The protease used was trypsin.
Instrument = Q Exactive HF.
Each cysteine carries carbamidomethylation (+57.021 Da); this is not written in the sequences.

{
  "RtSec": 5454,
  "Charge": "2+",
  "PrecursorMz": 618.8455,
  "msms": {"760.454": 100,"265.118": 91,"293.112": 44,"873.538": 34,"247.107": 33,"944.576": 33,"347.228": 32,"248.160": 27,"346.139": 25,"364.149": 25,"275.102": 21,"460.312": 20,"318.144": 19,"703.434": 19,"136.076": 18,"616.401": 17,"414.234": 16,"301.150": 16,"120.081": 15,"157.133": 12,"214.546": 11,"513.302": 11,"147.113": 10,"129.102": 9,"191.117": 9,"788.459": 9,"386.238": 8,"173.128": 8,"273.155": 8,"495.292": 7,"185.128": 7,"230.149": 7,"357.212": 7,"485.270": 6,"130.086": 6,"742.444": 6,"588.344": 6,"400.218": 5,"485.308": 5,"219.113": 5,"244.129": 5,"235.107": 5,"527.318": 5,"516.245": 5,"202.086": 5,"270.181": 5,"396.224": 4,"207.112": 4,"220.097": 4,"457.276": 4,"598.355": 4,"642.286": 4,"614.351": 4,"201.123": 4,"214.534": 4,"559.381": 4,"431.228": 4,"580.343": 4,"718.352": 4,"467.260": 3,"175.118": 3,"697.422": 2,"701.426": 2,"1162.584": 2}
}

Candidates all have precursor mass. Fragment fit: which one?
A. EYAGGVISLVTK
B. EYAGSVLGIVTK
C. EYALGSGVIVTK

Option C, EYALGSGVIVTK. Looking at matched b and y ions, we get 8 for A, 8 for B and 12 for C.

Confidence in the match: 99%
Peak assignments:
mz,ion
760.454,y8+
265.118,a2+
293.112,b2+
873.538,y9+
944.576,y10+
347.228,y3+
248.160,y2+
346.139,b3-H2O+
364.149,b3+
275.102,b2-H2O+
460.312,y4+
703.434,y7+
136.076,immonium Y
616.401,y6+
301.150,GSGV internal
157.133,AL-CO internal
147.113,y1+
129.102,y1-H2O+
173.128,VT-CO internal
185.128,AL internal
230.149,y2-H2O+
357.212,SGVI internal
130.086,y1-NH3+
742.444,y8-H2O+
244.129,SGV internal
235.107,YA internal
516.245,b5-H2O+
270.181,GVI internal
207.112,YA-CO internal
201.123,VT internal
559.381,y5+